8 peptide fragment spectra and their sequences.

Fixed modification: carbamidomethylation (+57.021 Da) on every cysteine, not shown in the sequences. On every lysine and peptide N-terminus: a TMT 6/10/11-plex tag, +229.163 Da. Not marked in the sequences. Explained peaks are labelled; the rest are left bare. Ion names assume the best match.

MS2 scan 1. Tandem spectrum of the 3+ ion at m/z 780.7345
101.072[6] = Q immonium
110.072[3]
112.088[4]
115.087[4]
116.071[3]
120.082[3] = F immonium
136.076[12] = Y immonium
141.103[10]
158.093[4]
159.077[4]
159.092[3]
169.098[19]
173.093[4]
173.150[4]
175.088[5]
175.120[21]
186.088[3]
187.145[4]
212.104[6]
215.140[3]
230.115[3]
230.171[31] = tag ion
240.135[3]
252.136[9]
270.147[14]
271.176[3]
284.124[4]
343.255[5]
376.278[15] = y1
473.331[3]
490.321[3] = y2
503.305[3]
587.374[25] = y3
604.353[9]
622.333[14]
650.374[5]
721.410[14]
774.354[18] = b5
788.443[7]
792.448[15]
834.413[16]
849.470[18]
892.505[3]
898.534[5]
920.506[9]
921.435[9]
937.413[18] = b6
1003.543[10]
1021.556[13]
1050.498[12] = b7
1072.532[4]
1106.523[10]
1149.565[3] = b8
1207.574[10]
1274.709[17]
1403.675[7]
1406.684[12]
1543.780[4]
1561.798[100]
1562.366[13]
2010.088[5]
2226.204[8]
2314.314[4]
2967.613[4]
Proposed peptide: QEGDDYIVTGAGGNFPNK (good)
Calculated monoisotopic mass: 2339.1799 Da
Matched intensity: 23%
Taxon: Cupriavidus necator
Measured neutral mass: 2339.182 Da
Order not fixed by the main ion series: Q1-D5, T9-F15

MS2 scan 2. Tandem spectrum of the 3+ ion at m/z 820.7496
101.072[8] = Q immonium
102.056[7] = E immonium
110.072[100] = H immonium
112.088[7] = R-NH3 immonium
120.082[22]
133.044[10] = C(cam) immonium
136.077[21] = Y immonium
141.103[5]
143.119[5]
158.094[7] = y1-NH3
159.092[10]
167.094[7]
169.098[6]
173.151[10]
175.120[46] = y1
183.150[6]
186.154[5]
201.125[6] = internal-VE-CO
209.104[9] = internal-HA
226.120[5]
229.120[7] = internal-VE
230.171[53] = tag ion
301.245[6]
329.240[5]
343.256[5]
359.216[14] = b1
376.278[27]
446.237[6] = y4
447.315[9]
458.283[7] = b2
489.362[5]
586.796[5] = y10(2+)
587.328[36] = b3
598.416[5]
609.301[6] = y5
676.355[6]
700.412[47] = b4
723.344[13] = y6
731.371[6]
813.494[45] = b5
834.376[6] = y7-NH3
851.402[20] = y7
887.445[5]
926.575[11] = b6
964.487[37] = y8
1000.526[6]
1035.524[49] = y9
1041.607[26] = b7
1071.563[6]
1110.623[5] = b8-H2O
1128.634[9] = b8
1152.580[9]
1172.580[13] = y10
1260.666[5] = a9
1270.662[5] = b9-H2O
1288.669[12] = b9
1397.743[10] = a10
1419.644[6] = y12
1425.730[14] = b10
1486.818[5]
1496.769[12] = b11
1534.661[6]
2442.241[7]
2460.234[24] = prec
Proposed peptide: EVELLLDSCHALQNYGVDR (firm)
Calculated monoisotopic mass: 2459.2318 Da
Matched intensity: 79%
Taxon: Cupriavidus necator
Measured neutral mass: 2459.227 Da
Order not fixed by the main ion series: G16-D18

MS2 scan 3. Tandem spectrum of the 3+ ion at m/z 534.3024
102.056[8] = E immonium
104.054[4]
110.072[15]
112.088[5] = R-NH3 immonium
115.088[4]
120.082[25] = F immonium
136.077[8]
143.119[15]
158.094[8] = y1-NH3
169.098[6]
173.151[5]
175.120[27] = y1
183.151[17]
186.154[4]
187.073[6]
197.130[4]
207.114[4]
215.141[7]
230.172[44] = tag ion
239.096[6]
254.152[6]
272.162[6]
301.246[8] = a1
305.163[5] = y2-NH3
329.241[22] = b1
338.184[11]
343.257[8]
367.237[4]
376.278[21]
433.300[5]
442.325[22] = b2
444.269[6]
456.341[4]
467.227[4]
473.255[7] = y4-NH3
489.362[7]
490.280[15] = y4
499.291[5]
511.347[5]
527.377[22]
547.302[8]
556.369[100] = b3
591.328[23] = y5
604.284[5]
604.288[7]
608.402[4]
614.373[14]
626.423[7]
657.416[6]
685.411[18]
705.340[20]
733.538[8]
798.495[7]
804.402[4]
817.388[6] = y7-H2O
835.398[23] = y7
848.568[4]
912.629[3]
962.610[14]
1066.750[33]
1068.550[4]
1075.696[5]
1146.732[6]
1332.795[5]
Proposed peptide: VINPIEDTPAFR (firm)
Calculated monoisotopic mass: 1599.8823 Da
Matched intensity: 47%
Taxon: Cupriavidus necator
Measured neutral mass: 1599.885 Da
Order not fixed by the main ion series: P4-I5, E6-D7, P9-F11

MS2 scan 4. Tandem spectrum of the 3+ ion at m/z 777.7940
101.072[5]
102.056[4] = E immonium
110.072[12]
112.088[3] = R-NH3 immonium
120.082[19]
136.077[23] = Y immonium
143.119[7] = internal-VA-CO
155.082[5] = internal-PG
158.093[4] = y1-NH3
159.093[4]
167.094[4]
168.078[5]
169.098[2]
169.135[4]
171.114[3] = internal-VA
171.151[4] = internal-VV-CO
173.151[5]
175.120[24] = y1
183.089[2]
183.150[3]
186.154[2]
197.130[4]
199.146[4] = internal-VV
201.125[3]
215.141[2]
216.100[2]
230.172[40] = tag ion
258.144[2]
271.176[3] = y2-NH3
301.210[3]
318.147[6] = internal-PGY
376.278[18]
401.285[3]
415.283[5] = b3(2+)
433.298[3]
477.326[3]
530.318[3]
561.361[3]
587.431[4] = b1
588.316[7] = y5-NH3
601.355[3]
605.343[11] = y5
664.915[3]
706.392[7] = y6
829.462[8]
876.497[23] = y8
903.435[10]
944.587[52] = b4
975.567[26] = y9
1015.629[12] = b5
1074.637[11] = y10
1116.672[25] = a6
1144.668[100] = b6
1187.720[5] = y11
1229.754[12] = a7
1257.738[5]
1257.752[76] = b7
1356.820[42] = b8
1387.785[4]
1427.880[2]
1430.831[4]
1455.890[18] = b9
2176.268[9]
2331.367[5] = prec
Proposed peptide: KLEDAELVVVATPGYLR (firm)
Calculated monoisotopic mass: 2330.3615 Da
Matched intensity: 78%
Measured neutral mass: 2330.360 Da
Order not fixed by the main ion series: L2-E3, V10-A11, P13-L16

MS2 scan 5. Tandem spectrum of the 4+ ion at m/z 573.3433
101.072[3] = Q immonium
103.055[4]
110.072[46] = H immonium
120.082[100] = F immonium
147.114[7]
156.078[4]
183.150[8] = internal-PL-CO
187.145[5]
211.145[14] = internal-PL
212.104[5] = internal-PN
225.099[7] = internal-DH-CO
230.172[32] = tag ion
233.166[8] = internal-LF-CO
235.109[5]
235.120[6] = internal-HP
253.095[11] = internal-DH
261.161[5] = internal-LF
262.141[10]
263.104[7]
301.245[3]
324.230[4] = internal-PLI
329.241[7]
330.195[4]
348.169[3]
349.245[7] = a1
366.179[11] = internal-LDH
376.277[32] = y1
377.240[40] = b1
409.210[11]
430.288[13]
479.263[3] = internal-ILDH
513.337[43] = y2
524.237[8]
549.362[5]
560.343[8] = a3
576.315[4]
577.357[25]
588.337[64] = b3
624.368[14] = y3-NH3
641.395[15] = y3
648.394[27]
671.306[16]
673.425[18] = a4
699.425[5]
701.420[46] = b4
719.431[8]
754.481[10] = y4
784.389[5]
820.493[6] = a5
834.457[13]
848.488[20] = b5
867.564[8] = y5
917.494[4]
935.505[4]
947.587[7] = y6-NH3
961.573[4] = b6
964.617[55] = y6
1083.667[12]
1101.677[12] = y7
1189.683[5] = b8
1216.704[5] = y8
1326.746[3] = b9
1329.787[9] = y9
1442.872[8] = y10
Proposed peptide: FPNLFILDHPLIQHK (firm)
Calculated monoisotopic mass: 2289.3403 Da
Matched intensity: 76%
Taxon: Cupriavidus necator
Measured neutral mass: 2289.344 Da
Order not fixed by the main ion series: P2-N3

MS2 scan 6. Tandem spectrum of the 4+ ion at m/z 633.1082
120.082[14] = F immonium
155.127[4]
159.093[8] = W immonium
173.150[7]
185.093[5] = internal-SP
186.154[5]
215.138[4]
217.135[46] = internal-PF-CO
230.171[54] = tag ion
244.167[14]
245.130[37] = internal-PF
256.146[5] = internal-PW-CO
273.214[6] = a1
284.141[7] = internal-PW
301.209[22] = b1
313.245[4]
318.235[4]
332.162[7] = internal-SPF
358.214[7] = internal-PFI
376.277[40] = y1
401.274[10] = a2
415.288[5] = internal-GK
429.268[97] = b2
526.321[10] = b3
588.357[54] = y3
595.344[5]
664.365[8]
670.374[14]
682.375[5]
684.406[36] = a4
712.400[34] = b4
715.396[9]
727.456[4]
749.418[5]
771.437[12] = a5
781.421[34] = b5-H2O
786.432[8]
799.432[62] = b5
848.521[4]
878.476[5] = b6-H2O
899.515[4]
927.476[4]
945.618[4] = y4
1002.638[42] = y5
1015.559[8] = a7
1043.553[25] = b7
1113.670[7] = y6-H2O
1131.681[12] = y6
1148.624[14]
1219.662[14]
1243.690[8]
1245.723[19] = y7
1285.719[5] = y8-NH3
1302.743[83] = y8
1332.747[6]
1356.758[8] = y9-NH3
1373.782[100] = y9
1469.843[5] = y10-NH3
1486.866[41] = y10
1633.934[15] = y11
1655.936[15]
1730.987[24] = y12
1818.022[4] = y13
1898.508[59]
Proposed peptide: AQPWSPFIAGNEGKPDK (firm)
Calculated monoisotopic mass: 2528.3996 Da
Matched intensity: 82%
Measured neutral mass: 2528.404 Da
Order not fixed by the main ion series: P15-D16

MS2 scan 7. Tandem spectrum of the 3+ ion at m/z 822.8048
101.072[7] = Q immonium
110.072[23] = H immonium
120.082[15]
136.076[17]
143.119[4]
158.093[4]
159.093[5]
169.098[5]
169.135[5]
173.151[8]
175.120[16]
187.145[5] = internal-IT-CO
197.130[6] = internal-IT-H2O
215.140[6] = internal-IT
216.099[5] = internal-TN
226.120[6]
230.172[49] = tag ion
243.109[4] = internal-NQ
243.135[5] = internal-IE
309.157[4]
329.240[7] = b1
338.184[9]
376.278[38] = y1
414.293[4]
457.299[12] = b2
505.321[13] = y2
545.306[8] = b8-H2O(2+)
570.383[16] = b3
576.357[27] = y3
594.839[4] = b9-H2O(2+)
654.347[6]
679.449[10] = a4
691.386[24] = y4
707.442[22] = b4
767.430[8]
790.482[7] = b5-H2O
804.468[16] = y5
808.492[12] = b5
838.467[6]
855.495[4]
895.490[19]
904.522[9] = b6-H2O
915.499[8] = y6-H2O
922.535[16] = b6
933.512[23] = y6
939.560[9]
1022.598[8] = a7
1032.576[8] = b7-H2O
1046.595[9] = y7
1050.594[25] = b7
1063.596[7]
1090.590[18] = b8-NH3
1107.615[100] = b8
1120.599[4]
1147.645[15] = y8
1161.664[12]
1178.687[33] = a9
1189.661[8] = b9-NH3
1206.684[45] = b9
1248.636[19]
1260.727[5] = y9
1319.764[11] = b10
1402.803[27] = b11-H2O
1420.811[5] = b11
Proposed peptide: VQLHTNQGVITIELDAEK (firm)
Calculated monoisotopic mass: 2465.3895 Da
Matched intensity: 78%
Taxon: Cupriavidus necator
Measured neutral mass: 2465.393 Da
Order not fixed by the main ion series: none

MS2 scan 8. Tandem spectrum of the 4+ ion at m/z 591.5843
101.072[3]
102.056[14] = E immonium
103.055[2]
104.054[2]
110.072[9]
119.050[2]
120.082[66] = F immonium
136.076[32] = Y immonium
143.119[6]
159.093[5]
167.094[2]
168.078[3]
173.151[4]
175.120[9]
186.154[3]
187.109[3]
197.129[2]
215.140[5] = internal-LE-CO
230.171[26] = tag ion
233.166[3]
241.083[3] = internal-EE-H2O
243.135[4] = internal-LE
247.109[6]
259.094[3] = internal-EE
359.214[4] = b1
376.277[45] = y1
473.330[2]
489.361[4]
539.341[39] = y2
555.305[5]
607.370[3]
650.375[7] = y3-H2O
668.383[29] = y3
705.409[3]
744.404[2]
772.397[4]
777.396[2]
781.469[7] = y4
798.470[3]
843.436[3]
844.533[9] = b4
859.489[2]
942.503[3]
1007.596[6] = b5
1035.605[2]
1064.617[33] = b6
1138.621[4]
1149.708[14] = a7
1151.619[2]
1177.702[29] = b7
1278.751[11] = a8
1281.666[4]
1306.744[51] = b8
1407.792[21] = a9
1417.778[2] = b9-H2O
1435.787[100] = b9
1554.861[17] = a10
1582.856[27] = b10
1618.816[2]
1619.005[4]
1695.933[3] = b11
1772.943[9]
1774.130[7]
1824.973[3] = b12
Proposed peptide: EAGKYGLEEFLEYK (firm)
Calculated monoisotopic mass: 2362.3029 Da
Matched intensity: 82%
Taxon: Cupriavidus necator
Measured neutral mass: 2362.308 Da
Order not fixed by the main ion series: A2-K4

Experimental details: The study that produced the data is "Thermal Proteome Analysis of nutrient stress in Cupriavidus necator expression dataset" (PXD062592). The origin of the sample is Cupriavidus necator H16. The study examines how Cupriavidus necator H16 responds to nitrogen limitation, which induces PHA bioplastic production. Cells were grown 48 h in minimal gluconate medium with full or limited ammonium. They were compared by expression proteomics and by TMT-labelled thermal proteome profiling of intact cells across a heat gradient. The protease here was trypsin. What were the spectra measured on? Q Exactive. Multiply charged fragments may be listed at their singly charged m/z, since the data were charge-deconvoluted.